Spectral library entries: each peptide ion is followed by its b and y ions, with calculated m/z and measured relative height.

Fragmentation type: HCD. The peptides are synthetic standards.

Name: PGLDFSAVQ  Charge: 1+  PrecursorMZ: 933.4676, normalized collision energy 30
155.081,5 b(2)
268.166,14 b(3)
383.193,100 b(4)
530.261,23 b(5)
617.293,14 b(6)
688.330,34 b(7)
787.398,29 b(8)

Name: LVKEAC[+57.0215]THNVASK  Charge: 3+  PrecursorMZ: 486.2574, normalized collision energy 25
147.113,4 y(1)
213.160,10 b(2)
234.145,3 y(2)
305.182,2 y(3)
328.180,2 y(6)^2
378.704,1 y(7)^2
404.250,1 y(4)
470.239,3 b(8)^2
494.237,5 y(9)^2
518.293,3 y(5)
527.261,2 b(9)^2
558.759,21 y(10)^2
576.795,2 b(10)^2
612.314,4 b(11)^2
622.806,100 y(11)^2
655.352,2 y(6)
655.830,6 b(12)^2
672.340,12 y(12)^2
756.400,1 y(7)
1116.510,1 y(10)

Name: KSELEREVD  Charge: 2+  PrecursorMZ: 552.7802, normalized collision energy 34
134.045,5 y(1)
216.134,9 b(2)
233.113,3 y(2)
345.177,5 b(3)
372.206,1 b(6)^2
436.727,14 b(7)^2
458.261,2 b(4)
486.261,25 b(8)^2
518.257,11 y(4)
587.304,2 b(5)
647.299,15 y(5)
743.405,1 b(6)
760.384,23 y(6)
872.447,3 b(7)
889.426,31 y(7)
976.458,100 y(8)

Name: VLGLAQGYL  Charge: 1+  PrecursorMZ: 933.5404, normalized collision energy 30
132.102,6 y(1)
213.160,30 b(2)
270.181,100 b(3)
295.165,21 y(2)
352.187,10 y(3)
383.265,31 b(4)
454.302,30 b(5)
480.245,28 y(4)
551.282,13 y(5)
582.361,16 b(6)
639.382,19 b(7)
802.446,9 b(8)
834.472,4 y(8)

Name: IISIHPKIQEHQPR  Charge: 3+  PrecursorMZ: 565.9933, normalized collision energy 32
175.119,3 y(1)
227.175,20 b(2)
269.148,3 y(4)^2
272.172,10 y(2)
314.207,11 b(3)
400.230,7 y(3)
454.241,4 y(7)^2
518.288,7 y(8)^2
537.289,12 y(4)
564.350,4 b(5)
566.815,86 y(9)^2
635.344,42 y(10)^2
666.332,6 y(5)
691.886,5 y(11)^2
735.402,100 y(12)^2
791.944,26 y(13)^2
794.390,9 y(6)
907.474,9 y(7)
1035.569,5 y(8)
1132.622,36 y(9)